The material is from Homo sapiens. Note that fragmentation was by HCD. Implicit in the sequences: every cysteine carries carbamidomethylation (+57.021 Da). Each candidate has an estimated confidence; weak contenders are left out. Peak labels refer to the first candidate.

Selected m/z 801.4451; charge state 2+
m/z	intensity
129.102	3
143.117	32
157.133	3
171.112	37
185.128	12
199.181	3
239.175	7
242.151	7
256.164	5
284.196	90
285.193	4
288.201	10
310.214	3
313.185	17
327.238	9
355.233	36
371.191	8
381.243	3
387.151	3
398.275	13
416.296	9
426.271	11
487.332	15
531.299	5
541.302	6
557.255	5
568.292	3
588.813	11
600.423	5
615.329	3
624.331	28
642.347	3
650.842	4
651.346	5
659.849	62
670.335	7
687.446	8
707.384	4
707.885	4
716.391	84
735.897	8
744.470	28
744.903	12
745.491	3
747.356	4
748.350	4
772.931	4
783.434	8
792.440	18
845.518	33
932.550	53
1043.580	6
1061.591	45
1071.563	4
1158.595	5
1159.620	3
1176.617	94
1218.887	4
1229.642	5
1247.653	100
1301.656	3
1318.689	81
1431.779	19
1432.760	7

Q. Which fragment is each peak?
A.
y2 288.201
y3 416.296
y4 487.332
y5 600.423
y6 687.446
y7 744.470
y8 845.518
y9 932.550
y10 1061.591
y10^2 531.299
y11 1176.617
y11^2 588.813
y12 1247.653
y12^2 624.331
y13 1318.689
y13^2 659.849
y14 1431.779
y14^2 716.391
y15^2 772.931
b2 171.112
b3 284.196
b4 355.233
b5 426.271
b6 541.302
b7 670.335
b15^2 735.897
y10-H2O 1043.580
y12-H2O 1229.642
y12-H2O^2 615.329
y13-NH3 1301.656
y13-H2O^2 650.842
y14-H2O^2 707.384
a2 143.117
a4 327.238
a5 398.275
a7 642.347
p-H2O^2 792.440
internal-LA-CO 157.133
internal-LA 185.128
internal-LAA 256.164
internal-LAAD 371.191
internal-AADE 387.151
y13-H2O^2 iso1 651.346
y14-H2O^2 iso1 707.885

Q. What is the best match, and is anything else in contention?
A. GILAADESTGSIAKRL, very strong

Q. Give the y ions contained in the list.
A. y2, y3, y4, y5, y6, y7, y8, y9, y10, y11, y12, y13, y14 and y15.

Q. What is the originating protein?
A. Fructose-bisphosphate aldolase A (ALDOA, P04075), residues 29 to 44.

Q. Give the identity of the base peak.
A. That's y12 at m/z 1247.653, in other words the last 12 residues (ADESTGSIAKRL), charge 1+.